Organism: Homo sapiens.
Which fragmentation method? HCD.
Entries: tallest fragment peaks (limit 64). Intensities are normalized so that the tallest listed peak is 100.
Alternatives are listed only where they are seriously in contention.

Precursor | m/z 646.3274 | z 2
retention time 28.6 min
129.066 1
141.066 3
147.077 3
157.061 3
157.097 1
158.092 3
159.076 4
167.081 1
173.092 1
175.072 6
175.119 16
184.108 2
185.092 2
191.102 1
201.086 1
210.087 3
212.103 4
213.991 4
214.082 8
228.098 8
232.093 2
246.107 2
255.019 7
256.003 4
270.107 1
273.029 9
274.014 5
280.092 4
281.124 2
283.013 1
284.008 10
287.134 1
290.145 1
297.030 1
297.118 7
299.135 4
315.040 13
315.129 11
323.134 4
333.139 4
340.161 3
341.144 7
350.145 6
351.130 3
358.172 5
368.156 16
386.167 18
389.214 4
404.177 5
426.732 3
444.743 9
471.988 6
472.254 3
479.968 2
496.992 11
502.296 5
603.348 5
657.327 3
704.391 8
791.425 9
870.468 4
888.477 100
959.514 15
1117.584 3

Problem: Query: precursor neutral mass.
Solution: In daltons, 1290.640, from (m/z − 1.00728) × 2.

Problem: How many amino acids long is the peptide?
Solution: It contains 13 residues.

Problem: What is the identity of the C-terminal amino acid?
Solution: Arginine, R.

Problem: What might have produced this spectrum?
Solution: SSGTAPSTTLVDR (0.99)

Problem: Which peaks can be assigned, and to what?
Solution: 141.066 is GT-H2O internal, 147.077 is a_2, 157.061 is b_2-H2O, 157.097 is PS-CO internal, 158.092 is y_1-NH3, 159.076 is GT internal, 167.081 is PS-H2O internal, 173.092 is TA internal, 175.072 is b_2, 175.119 is y_1, 185.092 is PS internal, 214.082 is b_3-H2O, 228.098 is SGT-H2O internal, 232.093 is b_3, 246.107 is SGT internal, 290.145 is y_2, 315.129 is b_4-H2O, 333.139 is b_4, 386.167 is b_5-H2O, 389.214 is y_3, 404.177 is b_5, 444.743 is y_8++, 502.296 is y_4, 603.348 is y_5, 704.391 is y_6, 791.425 is y_7, 870.468 is y_8-H2O, 888.477 is y_8, 959.514 is y_9, 1117.584 is y_11

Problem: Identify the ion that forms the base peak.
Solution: The signal at m/z 888.477 corresponds to y_8, namely the last 8 residues (PSTTLVDR), charge 1+.

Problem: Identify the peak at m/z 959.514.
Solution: The signal at m/z 959.514 corresponds to y_9, namely the last 9 residues (APSTTLVDR), charge 1+.

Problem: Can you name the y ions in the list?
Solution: y1, y2, y3, y4, y5, y6, y7, y8, y9 and y11.